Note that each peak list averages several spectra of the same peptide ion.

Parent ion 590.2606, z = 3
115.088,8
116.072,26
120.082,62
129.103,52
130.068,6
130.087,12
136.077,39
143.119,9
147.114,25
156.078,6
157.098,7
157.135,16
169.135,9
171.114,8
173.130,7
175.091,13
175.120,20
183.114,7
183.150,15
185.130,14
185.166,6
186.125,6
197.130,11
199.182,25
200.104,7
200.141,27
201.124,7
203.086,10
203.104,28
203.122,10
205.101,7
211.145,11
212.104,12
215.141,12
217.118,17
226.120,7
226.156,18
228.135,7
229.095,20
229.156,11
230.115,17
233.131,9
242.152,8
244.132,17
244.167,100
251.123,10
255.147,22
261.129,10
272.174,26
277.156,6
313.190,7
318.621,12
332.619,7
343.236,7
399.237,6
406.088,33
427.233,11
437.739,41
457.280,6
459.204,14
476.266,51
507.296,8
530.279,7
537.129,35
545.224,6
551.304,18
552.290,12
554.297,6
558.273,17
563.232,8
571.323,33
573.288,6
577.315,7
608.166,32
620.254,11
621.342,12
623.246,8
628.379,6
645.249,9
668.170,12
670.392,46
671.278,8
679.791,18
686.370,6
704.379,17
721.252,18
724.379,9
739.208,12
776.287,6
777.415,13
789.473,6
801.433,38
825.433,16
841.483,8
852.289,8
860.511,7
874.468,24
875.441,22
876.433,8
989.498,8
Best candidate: MAIC(cam)GSC(cam)GMMVNNVPK
Confidence: 99%
PTMs: carbamidomethylation on C4 and carbamidomethylation on C7
Elemental formula: C70H121N21O22S5
Bonds covered: 10 of 15
Protein's organism: Escherichia coli
Order not shown by the fragments: M1-A2, I3-S6, G8-M9
Matched peaks: 147.114 is y1, 244.167 is y2, 343.236 is y3, 457.280 is y4, 571.323 is y5, 670.392 is y6, 801.433 is y7, 989.498 is y9, 203.086 is b2, 620.254 is b6, 129.103 is y1-H2O, 130.087 is y1-NH3, 226.156 is y2-H2O, 554.297 is y5-NH3, 175.091 is a2

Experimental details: The sample was taken from Escherichia coli. Tandem mass spectra were obtained by HCD.